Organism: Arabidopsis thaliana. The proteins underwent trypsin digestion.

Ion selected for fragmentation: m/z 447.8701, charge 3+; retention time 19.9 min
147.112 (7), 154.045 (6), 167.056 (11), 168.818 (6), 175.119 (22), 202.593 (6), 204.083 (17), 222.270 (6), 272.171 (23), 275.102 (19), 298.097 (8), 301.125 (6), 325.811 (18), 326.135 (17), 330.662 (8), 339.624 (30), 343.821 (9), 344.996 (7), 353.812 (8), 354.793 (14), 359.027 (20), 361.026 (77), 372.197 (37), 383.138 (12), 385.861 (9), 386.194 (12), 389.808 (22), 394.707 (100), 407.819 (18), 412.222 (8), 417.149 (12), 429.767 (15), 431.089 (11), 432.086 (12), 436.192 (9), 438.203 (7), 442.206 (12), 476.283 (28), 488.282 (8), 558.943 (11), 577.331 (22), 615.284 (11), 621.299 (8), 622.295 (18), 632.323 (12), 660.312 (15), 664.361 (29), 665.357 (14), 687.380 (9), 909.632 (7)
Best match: HC[Carbamidomethyl]HNESTSTLR
Conf.: 0.99
Formula: C52H84N20O20S; Calculated mass: 1340.5891 Da; Error: -0.5 ppm; Backbone bonds with an ion: 6 of 10; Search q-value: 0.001; Measured neutral mass: 1340.588 Da; Order taken from the database: H1-C2, H3-N4, S8-L10
Peak assignments: 175.12 (y1+), 275.10 (b4++), 298.10 (b2+), 339.62 (b5++), 383.14 (b6++), 417.15 (b3-H2O+), 476.28 (y4+), 577.33 (y5+), 664.36 (y6+)